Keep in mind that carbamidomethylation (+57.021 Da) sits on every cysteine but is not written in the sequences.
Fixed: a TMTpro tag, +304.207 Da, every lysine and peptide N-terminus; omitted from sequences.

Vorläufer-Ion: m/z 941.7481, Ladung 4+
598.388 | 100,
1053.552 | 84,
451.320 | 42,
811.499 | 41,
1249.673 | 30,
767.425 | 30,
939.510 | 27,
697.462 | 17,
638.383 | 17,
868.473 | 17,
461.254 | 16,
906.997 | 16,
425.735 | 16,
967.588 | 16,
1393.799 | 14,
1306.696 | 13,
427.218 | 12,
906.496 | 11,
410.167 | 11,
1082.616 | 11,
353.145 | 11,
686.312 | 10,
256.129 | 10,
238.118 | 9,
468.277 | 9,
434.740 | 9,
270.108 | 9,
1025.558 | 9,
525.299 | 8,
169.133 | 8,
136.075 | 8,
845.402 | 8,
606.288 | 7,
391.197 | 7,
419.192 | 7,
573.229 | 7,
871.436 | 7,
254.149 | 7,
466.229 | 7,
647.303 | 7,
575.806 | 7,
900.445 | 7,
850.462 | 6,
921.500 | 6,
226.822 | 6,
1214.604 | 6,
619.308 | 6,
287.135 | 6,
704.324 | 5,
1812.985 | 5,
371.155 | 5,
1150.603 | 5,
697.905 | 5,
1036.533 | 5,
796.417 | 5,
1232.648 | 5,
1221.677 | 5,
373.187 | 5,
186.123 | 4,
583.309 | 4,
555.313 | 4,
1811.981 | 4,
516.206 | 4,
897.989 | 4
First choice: YGLETANPVGPDGTYLPGTYPTLDGVNVFK
Posterior probability: 99%
Next best: none in contention
Modifications: only the fixed ones; Chemical formula: C161[13C]14H265N35[15N]4O52; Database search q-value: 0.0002; Precursor neutral mass: 3762.963 Da
Peak assignments:
immonium Y: 136.08
int PGT-H2O: 238.12
int PVG: 254.15
int PGT: 256.13
int GPD: 270.11
int TAN: 287.14
int PDGT: 371.16
int PGTY: 419.19
int PTLD: 427.22
y1+: 451.32
int PVGPD: 466.23
b1+: 468.28
b2+: 525.30
int PTLDGV: 583.31
y2+: 598.39
b3+: 638.38
int PDGTYL: 647.30
y3+: 697.46
b4+: 767.43
y4+: 811.50
b5-H2O+: 850.46
b5+: 868.47
y14-NH3++: 897.99
y14++: 906.50
y14++ M+1: 907.00
b6-H2O+: 921.50
b6+: 939.51
y6+: 967.59
a7+: 1025.56
b7-NH3+: 1036.53
b7+: 1053.55
y7+: 1082.62
b8+: 1150.60
a9+: 1221.68
b9-NH3+: 1232.65
b9+: 1249.67
b10+: 1306.70
y10+: 1393.80
y14+: 1811.98
y14+ M+1: 1812.99

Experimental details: The protease used was trypsin. Acquisition was done on Orbitrap Fusion Lumos.